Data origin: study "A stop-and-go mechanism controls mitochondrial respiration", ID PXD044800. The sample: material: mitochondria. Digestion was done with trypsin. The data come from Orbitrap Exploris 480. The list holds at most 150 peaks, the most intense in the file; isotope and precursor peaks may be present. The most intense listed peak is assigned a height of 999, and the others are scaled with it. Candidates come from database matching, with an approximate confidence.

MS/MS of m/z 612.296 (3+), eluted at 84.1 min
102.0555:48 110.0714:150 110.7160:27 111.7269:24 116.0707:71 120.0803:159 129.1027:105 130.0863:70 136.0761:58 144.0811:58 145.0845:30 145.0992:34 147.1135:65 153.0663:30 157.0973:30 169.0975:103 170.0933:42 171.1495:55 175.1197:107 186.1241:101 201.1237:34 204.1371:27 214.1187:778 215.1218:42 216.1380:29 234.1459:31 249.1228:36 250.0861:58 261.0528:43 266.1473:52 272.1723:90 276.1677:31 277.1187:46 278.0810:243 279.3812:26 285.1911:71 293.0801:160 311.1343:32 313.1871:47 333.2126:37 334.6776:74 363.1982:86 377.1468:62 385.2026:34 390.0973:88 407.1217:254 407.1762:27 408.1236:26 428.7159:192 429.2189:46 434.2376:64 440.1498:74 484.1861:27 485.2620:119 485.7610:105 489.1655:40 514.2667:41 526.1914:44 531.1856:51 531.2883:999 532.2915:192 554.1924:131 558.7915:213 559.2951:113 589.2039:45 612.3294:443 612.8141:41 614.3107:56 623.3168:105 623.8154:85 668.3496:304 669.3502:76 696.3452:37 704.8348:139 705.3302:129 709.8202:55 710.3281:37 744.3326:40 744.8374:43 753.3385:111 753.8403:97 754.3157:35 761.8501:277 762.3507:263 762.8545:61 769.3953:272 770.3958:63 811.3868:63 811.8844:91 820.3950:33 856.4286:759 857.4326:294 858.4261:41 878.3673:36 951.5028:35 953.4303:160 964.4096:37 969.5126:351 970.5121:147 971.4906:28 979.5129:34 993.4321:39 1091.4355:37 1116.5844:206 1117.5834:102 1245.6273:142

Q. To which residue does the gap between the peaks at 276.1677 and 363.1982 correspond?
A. The observed gap, 87.0305, agrees with the residue mass of serine (S), 87.0320.

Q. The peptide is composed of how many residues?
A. The peptide is 17 residues long.

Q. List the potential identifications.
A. GGVVNM(diox)EFLSTHPASTR
Certainty: fairly confident

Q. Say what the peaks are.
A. y1 (175.1197); y2 (276.1677); y3 (363.1982); y4 (434.2376); y5 (531.2883); y5²⁺ (266.1473); y6 (668.3496); y6²⁺ (334.6776); y7 (769.3953); y7²⁺ (385.2026); y8 (856.4286); y8²⁺ (428.7159); y9 (969.5126); y9²⁺ (485.2620); y10 (1116.5844); y10²⁺ (558.7915); y11 (1245.6273); y11²⁺ (623.3168); y12²⁺ (704.8348); y13²⁺ (761.8501); y14²⁺ (811.3868); b3 (214.1187); b4 (313.1871); y5-NH3 (514.2667); y9-H2O (951.5028); y11-H2O²⁺ (614.3107); y13-NH3²⁺ (753.3385); a3 (186.1241); a4 (285.1911); int GV-CO (129.1027); int GV (157.0973); int PA (169.0975); int LS (201.1237); int EF-CO (249.1228); int NM(diox)-CO (250.0861); int EF (277.1187); int NM(diox) (278.0810); int M(diox)E (293.0801); int VNM(diox) (377.1468); int NM(diox)E (407.1217); int M(diox)EF (440.1498); int NM(diox)EF (554.1924); immonium E (102.0555); immonium H (110.0714); immonium F (120.0803); b3 13C (215.1218); int NM(diox)E 13C (408.1236); y8²⁺ 13C (429.2189); y9²⁺ 13C (485.7610); y5 13C (532.2915); y10²⁺ 13C (559.2951); y11²⁺ 13C (623.8154); y6 13C (669.3502); y12²⁺ 13C (705.3302); y13-NH3²⁺ 13C (753.8403); y13²⁺ 13C (762.3507); y13²⁺ 13C2 (762.8545); y7 13C (770.3958); y14²⁺ 13C (811.8844); y8 13C (857.4326); y9 13C (970.5121); y10 13C (1117.5834)